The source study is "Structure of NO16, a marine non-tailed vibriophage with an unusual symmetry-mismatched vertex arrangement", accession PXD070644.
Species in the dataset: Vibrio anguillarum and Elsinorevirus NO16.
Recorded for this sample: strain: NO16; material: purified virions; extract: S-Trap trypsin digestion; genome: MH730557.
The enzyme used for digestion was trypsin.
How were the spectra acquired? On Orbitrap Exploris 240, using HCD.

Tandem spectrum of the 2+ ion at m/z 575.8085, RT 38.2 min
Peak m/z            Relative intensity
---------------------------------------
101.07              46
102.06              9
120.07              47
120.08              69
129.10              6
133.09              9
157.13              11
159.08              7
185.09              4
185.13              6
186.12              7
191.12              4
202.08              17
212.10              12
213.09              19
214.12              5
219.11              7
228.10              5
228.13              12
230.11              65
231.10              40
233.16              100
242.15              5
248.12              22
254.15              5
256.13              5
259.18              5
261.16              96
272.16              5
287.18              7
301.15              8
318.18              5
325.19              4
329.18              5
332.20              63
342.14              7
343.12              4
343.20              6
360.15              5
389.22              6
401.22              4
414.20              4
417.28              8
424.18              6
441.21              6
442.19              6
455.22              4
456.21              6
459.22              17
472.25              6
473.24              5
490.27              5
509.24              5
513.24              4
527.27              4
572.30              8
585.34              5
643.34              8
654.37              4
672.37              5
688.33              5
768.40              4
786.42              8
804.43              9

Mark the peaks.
{"y1 +T": 120.07, "y2 +Q": 248.12, "b2 +LF": 261.16, "b3 +A": 332.20, "b8": 804.43, "y1-H2O": 102.06, "y2-H2O": 230.11, "y2-NH3": 231.10, "y3-H2O": 329.18, "y7-H2O": 688.33, "b6-H2O": 585.34, "b7-H2O": 672.37, "b8-H2O": 786.42, "a2": 233.16, "int. AL-CO": 157.13, "int. GT": 159.08, "int. AL": 185.13, "int. NV-CO": 186.12, "int. FA-CO": 191.12, "int. SN": 202.08, "int. NV": 214.12, "int. FA": 219.11, "int. VQ": 228.13, "int. ALG": 242.15, "int. LGT-H2O": 254.15, "int. LGT": 272.16, "int. SNV": 301.15, "int. ALGT": 343.20, "int. GTSN": 360.15, "int. FALG": 389.22, "imm Q": 101.07, "imm F": 120.08}

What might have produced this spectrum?
LFALGTSNVQT [almost certain]